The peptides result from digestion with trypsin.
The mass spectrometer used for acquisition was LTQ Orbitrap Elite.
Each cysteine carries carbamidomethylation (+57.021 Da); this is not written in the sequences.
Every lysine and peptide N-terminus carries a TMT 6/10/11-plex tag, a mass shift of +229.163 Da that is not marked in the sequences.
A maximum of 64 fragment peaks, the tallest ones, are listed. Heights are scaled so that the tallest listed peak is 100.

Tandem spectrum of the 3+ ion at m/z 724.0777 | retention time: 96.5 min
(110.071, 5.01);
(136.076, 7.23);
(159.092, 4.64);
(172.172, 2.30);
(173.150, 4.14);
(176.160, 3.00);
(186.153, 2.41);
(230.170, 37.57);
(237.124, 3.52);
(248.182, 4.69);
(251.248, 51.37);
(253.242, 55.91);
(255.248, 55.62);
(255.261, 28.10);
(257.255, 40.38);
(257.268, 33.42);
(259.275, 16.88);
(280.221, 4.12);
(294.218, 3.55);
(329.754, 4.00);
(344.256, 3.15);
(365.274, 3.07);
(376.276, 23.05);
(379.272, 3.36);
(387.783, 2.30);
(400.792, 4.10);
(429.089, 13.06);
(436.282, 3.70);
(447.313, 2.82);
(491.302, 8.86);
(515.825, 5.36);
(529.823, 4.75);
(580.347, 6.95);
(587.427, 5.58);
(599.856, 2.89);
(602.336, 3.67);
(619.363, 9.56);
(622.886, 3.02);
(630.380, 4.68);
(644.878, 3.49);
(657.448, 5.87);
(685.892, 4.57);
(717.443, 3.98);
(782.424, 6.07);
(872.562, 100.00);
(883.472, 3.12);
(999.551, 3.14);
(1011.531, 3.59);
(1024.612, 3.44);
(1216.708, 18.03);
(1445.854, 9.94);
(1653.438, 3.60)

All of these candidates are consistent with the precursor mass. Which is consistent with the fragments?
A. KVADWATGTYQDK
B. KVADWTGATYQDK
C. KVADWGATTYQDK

Answer: B

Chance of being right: 99%
Labelled peaks:
ion	m/z
y1 +K	376.276
y2 +D	491.302
y3 +Q	619.363
y4 +Y	782.424
y5 +T	883.472
y7 +GA	1011.531
b1 +K	587.427
b1 2+	294.218
b3 2+ +VA	379.272
b4 +D	872.562
b5 2+ +W	529.823
b6 2+ +T	580.347
b7 +G	1216.708
y3-NH3	602.336
b7-H2O 2+	599.856
b9-H2O 2+	685.892
imm. Y	136.076
imm. W	159.092
tag ion	230.170